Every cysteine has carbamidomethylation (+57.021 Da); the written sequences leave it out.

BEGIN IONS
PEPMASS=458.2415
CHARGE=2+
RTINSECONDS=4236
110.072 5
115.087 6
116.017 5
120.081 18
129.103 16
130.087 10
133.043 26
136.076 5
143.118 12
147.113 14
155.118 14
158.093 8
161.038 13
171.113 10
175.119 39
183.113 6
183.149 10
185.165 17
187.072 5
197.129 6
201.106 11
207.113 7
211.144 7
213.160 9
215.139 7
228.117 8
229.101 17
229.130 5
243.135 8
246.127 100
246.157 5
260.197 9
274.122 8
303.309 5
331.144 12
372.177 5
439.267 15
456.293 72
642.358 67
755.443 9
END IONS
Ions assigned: {"a1": 133.043, "internal-LG-28": 143.118, "y1-17": 158.093, "internal-LG": 171.113, "y1": 175.119, "internal-PL-28": 183.149, "internal-GE": 187.072, "internal-PL": 211.144, "y2-17": 229.130, "a2": 246.127, "y2": 246.157, "b2": 274.122, "b3": 331.144, "y4-17": 439.267, "y4": 456.293, "y6": 642.358, "y7": 755.443}
ID: CLGEPLAR
Confidence: 99%
Monoisotopic mass: 914.4644 Da; Precursor mass error: +4.4 ppm; Observed mass: 914.468 Da; Cleavage: one end was not made by the enzyme; Residues whose order the peaks leave open: P5-L6

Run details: The sample was sourced from Mus musculus. Proteomic comparison of isolated lung alveolar type 2 cells from postnatal day 21 mice. Mice carry the surfactant protein C I73T knock-in mutation, with or without AT2-specific Emc3 deletion, and are compared with controls. The aim is to see how Emc3 loss changes the proteome altered by the mutation. Recorded for this sample: strain: C57BL/6J; material: isolated lung alveolar type 2 cells; genotype: Sftpc I73T knock-in (I73T/CreERT). Proteins were digested with trypsin. Acquired on Q Exactive HF with HCD.